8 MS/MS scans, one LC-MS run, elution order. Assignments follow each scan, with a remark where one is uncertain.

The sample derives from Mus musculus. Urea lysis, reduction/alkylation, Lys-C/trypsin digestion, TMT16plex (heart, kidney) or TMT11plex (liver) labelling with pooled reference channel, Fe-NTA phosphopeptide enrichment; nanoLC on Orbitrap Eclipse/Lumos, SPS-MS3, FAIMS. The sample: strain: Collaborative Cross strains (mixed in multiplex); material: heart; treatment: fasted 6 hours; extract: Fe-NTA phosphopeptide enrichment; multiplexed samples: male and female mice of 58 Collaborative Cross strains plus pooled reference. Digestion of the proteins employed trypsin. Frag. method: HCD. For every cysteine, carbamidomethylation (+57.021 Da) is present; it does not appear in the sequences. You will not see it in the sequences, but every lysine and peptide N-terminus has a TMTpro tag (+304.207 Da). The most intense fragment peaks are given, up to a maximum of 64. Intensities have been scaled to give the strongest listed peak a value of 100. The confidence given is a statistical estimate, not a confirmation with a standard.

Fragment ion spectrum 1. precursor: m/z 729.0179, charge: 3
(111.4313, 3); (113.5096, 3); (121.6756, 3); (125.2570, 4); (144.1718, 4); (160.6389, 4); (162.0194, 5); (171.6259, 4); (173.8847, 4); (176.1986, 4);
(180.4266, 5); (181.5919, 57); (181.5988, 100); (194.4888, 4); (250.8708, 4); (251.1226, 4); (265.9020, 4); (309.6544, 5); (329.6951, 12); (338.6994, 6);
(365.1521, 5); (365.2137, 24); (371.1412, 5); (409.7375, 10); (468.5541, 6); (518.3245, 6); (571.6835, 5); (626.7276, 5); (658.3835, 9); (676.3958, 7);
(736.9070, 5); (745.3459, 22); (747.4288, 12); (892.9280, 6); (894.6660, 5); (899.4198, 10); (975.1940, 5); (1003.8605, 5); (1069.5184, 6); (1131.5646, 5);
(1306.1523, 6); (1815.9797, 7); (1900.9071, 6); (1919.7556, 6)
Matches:
#1 AAAASAAEAGIAT(ph)PGTEGER, highly likely, 90%
Precursor mass error: -3.0 ppm | Matched intensity: 17%
Peak annotations:
518.3245: b3
658.3835: b5-H2O
676.3958: b5
745.3459: y7
747.4288: b6
899.4198: y9-H3PO4
1069.5184: y11-H3PO4

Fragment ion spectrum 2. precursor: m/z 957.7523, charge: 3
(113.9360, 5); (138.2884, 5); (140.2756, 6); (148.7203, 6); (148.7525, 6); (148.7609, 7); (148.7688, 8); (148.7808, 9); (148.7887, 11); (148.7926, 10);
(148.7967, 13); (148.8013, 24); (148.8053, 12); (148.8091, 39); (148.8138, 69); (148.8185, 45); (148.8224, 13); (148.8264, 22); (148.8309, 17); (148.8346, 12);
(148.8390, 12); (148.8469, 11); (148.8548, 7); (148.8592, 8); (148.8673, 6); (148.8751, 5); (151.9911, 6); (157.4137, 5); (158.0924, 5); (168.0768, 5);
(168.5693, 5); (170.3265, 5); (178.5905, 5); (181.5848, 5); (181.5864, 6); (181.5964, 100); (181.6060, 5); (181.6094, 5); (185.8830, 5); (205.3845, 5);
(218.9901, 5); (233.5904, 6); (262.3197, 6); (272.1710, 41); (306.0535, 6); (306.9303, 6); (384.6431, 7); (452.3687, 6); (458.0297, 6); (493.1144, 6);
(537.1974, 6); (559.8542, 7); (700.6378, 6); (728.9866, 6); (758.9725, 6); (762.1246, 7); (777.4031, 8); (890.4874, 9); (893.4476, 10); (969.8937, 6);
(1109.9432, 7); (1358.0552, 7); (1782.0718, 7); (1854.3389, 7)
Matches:
#1 VDGSNLEGGSQQGPS(ph)T(ph)PPNTPDPR, less likely, 30%
#2 VDGSNLEGGS(ph)QQGPST(ph)PPNTPDPR, less likely, 15%
#3 VDGSNLEGGS(ph)QQGPS(ph)TPPNTPDPR, less likely, 10%
Peak annotations, taking the likeliest candidate:
158.0924: y1-NH3
272.1710: y2
777.4031: b5
890.4874: b6
893.4476: y8

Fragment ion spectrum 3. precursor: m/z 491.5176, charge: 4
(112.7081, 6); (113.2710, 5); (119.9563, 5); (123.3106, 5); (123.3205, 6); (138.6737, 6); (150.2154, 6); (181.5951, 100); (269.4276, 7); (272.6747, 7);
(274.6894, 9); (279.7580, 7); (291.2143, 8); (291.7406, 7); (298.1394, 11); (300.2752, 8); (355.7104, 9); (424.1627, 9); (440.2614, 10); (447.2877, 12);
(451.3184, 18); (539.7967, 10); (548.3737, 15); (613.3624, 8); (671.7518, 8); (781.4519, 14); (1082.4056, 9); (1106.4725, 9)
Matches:
#1 AAPS(ph)PAPAEPAAPK, highly likely, 90%
Precursor mass error: -3.0 ppm | Matched intensity: 26% | Protein's organism: Mus musculus
Peak annotations:
274.6894: y2++
298.1394: PAE internal
447.2877: b2
451.3184: y1
548.3737: y2
613.3624: b4-H3PO4
781.4519: b6-H3PO4

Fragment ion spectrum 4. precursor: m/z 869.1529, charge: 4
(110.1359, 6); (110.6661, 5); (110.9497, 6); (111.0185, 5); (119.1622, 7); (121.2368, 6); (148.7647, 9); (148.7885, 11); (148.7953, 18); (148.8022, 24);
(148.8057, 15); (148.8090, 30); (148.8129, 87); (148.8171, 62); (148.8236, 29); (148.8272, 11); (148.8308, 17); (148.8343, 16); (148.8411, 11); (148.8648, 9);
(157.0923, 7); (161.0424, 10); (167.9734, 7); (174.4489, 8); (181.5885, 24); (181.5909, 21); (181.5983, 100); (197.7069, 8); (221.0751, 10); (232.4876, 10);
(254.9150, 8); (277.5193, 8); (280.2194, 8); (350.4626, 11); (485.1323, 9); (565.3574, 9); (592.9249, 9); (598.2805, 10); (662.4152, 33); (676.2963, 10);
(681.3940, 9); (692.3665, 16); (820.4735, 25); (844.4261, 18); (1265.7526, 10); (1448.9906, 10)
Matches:
#1 GS(ph)FNPGDASGPEAAGSPPEEGGTSEAAPNK, about even, 60%
Peak annotations:
565.3574: y2
662.4152: y3
676.2963: b3
692.3665: b4-H3PO4
844.4261: y14++

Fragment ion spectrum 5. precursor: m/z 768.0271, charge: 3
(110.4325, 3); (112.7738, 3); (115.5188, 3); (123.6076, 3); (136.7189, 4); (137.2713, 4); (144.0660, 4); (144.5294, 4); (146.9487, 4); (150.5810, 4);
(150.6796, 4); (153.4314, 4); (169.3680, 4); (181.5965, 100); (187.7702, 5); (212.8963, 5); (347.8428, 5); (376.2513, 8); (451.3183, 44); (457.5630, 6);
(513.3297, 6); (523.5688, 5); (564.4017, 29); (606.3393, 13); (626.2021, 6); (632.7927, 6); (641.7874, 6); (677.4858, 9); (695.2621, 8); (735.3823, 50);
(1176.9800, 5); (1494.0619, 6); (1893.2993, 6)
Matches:
#1 ATEEPS(ph)GTGS(ph)DELIK, about even, 45%
#2 ATEEPS(ph)GT(ph)GSDELIK, less likely, 20%
#3 ATEEPSGT(ph)GS(ph)DELIK, less likely, 20%
Protein's organism: Mus musculus
Peak annotations, taking the likeliest candidate:
376.2513: b1
451.3183: y1
564.4017: y2
606.3393: b3
677.4858: y3
735.3823: b4

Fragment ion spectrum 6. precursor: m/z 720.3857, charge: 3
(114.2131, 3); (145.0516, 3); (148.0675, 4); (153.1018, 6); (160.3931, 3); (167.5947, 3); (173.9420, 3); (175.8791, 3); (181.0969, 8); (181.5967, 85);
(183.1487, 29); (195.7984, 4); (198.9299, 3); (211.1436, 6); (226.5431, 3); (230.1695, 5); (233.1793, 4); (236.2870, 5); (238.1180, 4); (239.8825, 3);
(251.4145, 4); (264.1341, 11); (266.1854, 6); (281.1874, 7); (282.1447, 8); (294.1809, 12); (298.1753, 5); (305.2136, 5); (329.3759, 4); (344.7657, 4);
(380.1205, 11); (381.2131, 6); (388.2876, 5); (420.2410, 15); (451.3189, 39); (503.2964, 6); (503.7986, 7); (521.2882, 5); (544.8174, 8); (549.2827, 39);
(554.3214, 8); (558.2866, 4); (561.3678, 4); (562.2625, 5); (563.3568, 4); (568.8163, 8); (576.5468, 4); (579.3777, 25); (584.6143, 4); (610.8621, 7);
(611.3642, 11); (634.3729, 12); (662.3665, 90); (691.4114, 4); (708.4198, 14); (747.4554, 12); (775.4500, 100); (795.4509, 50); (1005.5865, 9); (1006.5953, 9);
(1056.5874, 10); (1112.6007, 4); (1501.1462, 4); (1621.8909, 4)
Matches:
#1 DEILPTT(ph)PISEQK, highly likely, 90%
#2 DEILPT(ph)TPISEQK, less likely, 5%
Precursor mass error: -3.1 ppm | Matched intensity: 64% | Protein's organism: Mus musculus
Peak annotations, taking the likeliest candidate:
183.1487: LP-CO internal
211.1436: LP internal
298.1753: PIS internal
305.2136: whole tag
380.1205: PTT(ph) internal
420.2410: b1
451.3189: y1
503.2964: y6++
503.7986: y6++ isotope
521.2882: a2
544.8174: y7-H3PO4++
549.2827: b2
561.3678: y2-H2O
579.3777: y2
634.3729: a3
662.3665: b3
708.4198: y3
747.4554: a4
775.4500: b4
795.4509: y4
1005.5865: y6
1006.5953: y6 isotope
1056.5874: b7-H3PO4

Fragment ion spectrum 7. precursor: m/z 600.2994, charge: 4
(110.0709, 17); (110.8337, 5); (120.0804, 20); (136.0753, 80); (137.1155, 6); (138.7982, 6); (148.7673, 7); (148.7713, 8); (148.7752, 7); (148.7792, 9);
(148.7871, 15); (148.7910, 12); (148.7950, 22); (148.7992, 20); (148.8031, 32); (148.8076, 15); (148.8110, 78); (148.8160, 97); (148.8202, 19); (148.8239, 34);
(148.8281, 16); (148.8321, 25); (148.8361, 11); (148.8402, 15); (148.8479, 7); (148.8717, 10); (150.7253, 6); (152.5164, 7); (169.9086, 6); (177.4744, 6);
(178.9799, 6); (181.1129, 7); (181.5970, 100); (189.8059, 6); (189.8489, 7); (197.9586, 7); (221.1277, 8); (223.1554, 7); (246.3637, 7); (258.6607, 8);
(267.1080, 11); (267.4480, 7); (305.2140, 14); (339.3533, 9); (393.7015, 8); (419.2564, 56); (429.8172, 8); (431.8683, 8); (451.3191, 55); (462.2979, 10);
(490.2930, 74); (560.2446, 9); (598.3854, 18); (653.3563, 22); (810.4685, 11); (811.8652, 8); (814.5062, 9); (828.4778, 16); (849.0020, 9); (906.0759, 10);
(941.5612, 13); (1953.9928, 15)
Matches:
#1 NAYEES(ph)LEHLETFK, almost certain, 98%
Precursor mass error: -2.7 ppm | Matched intensity: 34%
Peak annotations:
110.0709: imm(H)
120.0804: imm(F)
136.0753: imm(Y)
305.2140: whole tag
419.2564: b1
451.3191: y1
462.2979: a2
490.2930: b2
598.3854: y2
653.3563: b3
810.4685: y4-H2O
828.4778: y4
941.5612: y5

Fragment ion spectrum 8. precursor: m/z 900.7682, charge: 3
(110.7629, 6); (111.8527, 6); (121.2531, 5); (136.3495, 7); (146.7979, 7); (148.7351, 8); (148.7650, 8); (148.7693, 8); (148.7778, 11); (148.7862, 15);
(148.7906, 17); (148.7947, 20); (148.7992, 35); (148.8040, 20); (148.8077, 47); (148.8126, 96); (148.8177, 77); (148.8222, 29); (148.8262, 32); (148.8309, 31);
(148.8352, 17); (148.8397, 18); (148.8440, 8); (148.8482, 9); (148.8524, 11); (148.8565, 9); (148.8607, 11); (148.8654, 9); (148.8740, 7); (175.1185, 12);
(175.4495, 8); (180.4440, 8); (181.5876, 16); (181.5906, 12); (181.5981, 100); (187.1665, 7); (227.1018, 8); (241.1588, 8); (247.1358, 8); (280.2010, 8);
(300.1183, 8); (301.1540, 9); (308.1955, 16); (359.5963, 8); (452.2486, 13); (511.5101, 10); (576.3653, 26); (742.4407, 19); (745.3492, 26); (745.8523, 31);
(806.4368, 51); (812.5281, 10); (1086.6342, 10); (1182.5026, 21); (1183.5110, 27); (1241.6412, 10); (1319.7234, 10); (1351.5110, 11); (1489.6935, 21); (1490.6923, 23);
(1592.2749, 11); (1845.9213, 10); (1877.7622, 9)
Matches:
#1 SLAM(ox)T(ph)PPLPPLPEASVYDMDR, highly likely, 90%
Precursor mass error: -3.1 ppm | Matched intensity: 20% | Protein's organism: Mus musculus
Peak annotations:
175.1185: y1
576.3653: b3
745.3492: y13++
745.8523: y13++ isotope
806.4368: b5-H3PO4
1182.5026: y10
1183.5110: y10 isotope
1489.6935: y13
1490.6923: y13 isotope